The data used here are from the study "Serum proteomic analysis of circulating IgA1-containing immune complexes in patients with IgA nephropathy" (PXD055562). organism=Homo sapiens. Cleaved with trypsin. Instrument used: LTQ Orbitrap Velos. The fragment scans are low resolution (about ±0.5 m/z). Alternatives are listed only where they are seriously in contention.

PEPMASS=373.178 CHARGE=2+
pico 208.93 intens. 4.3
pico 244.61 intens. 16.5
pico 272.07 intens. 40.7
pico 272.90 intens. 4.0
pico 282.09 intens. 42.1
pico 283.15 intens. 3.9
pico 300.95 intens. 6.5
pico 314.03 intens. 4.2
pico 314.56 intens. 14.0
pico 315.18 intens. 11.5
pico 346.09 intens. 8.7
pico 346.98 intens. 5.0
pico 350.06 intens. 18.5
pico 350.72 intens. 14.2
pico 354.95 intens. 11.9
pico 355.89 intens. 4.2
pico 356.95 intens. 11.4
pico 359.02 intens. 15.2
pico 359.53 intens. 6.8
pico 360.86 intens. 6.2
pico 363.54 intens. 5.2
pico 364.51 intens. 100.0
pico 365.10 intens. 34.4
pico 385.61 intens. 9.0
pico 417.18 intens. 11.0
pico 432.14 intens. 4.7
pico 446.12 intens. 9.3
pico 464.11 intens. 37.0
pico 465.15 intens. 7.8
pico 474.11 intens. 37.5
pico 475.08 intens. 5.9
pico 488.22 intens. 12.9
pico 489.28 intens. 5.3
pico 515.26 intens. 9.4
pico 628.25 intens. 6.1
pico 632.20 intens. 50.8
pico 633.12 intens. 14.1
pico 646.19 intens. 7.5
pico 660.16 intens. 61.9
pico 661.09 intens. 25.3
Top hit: unidentified